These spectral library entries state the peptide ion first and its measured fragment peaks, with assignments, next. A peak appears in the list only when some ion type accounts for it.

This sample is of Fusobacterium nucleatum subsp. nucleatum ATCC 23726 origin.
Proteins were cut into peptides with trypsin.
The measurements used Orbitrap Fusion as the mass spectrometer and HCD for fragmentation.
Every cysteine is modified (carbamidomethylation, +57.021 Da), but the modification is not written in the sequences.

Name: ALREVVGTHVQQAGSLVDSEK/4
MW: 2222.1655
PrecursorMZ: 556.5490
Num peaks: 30
173.13 20 int SL-CO
201.12 10 int SL
258.15 16 y2-H2O
276.16 11 y2
276.17 9 b5-H2O 2+
363.19 50 y3
460.20 9 y4-H2O
470.27 9 b4
473.27 17 b9-H2O 2+
478.22 86 y4
482.27 86 b9 2+
531.81 47 b10 2+
559.27 9 y5-H2O
569.34 34 b5
577.28 91 y5
595.84 100 b11 2+
659.87 73 b12 2+
668.41 16 b6
690.37 24 y6
695.38 23 b13 2+
723.90 20 b14 2+
758.41 33 b15-H2O 2+
767.41 12 b15 2+
777.40 21 y7
808.47 14 b8-H2O
826.48 43 b8
834.42 40 y8
963.54 25 b9
1034.61 13 a10
1062.61 22 b10
Reliability: 99%

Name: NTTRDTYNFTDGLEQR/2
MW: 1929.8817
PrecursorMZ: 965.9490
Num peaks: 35
158.09 6 y1-NH3
175.12 27 y1
188.10 4 a2
216.10 7 b2
286.15 10 y2-NH3
303.18 41 y2
432.22 3 y3
473.25 6 b4
571.25 3 b5-NH3
585.30 3 y5-NH3
588.28 16 b5
602.33 100 y5
717.35 6 y6
818.40 9 y7
824.39 3 a7
852.39 5 b7
948.44 4 y8-NH3
956.94 12 precursor-H2O 2+
957.44 31 precursor-NH3 2+
1062.49 6 y9-NH3
1079.51 9 y9
1085.50 5 a9
1113.50 3 b9
1114.49 3 b9 iso1
1242.58 7 y10
1312.55 6 b11-NH3
1329.57 41 b11
1343.62 10 y11
1386.59 5 b12
1441.64 3 y12-NH3
1458.65 8 y12
1459.65 8 y12 iso1
1600.72 4 a14
1628.72 10 b14
1629.72 11 b14 iso1
Reliability: 99%

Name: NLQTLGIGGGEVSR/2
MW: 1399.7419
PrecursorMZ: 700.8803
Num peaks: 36
175.12 11 y1
200.14 42 a2
212.10 15 int QT-H2O
228.13 17 b2
230.11 9 int QT
242.15 5 int LQ
244.09 3 int GGE
245.13 3 y2-NH3
262.15 5 y2
285.16 3 int GIGG
301.11 3 int GGGE
325.19 7 int LQT-H2O
339.17 6 b3-NH3
343.20 3 int LQT
356.19 17 b3
361.22 7 y3
439.23 13 b4-H2O
440.21 3 b4-NH3
457.24 8 b4
547.29 4 y5
578.31 5 y12-H2O 2+
604.31 14 y6
610.32 3 b6-NH3
627.35 4 b6
644.30 3 y7-NH3
661.33 73 y7
774.41 20 y8
813.42 3 y9-H2O
814.41 3 y9-NH3
831.43 100 y9
944.52 41 y10
1027.56 3 y11-H2O
1045.56 51 y11
1155.61 5 y12-H2O
1156.60 7 y12-NH3
1173.62 18 y12
Reliability: 99%

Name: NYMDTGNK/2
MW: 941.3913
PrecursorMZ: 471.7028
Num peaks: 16
104.05 20 immonium M
129.10 100 y1-H2O
130.09 28 y1-NH3
136.08 92 immonium Y
147.11 54 y1
244.13 25 y2-NH3
250.12 98 a2
261.09 8 b2-NH3
261.16 24 y2
278.11 9 b2
301.15 14 y3-NH3
318.18 30 y3
419.23 64 y4
516.24 9 y5-H2O
534.25 50 y5
665.29 42 y6
Reliability: 99%

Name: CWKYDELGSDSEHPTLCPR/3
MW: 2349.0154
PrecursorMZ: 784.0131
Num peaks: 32
171.11 3 int LG
175.12 6 y1
215.14 4 int TL
217.08 3 int SE
235.12 3 int HP
243.13 3 int EL
245.08 7 int DE
255.15 6 y2-NH3
272.17 7 y2
279.10 7 int YD
354.14 3 int SEH
372.20 5 y6 2+
408.14 8 int YDE
415.18 3 y3-NH3
431.72 4 y7-H2O 2+
432.20 5 y3
440.73 5 y7 2+
458.19 2 b3-NH3
472.22 3 int PTLC
545.29 6 y4
548.77 3 y9 2+
621.25 11 b4-NH3
646.34 10 y5
725.38 5 y6-H2O
736.28 5 b5-NH3
743.39 100 y6
865.32 3 b6-NH3
880.45 19 y7
991.48 3 y8-H2O
1009.49 4 y8
1096.53 7 y9
1211.55 5 y10
Reliability: 99%